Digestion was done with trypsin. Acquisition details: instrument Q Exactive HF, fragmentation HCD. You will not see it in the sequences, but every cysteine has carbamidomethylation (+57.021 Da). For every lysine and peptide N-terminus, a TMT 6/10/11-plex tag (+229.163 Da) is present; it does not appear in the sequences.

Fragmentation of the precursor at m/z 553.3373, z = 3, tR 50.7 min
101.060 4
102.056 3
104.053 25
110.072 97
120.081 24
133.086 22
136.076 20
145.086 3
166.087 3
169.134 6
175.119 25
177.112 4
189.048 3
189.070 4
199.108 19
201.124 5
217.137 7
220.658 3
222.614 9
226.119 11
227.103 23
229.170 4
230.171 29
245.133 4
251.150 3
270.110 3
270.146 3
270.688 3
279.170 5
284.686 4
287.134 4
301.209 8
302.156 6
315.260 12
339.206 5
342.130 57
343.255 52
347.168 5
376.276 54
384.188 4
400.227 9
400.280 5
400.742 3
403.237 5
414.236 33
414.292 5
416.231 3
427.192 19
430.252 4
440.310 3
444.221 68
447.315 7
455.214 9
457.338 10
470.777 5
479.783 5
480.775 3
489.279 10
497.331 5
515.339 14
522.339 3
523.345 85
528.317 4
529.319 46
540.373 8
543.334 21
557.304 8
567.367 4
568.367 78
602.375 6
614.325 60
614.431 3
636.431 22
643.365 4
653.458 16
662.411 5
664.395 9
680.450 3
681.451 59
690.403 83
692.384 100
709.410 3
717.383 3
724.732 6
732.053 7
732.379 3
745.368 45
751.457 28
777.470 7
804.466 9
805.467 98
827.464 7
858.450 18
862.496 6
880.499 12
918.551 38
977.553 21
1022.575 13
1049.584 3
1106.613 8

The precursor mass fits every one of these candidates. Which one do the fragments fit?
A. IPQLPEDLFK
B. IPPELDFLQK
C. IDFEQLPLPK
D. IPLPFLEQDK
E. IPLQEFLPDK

Choice A, IPQLPEDLFK. Matched fragment ions of the b and y series: 12 for A, 3 for B, 2 for C, 3 for D and 6 for E.

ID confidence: confident
Labelled peaks:
imm(E)	102.056
imm(F)	120.081
tag ion	230.171
a_1	315.260
PQL internal	339.206
PED internal	342.130
b_1	343.255
y_1	376.276
b_2	440.310
LPED internal	455.214
y_6^2	489.279
y_2	523.345
a_3	540.373
b_3	568.367
y_3	636.431
a_4	653.458
b_4	681.451
y_4	751.457
y_5-H2O	862.496
y_5	880.499
y_6	977.553
b_7	1022.575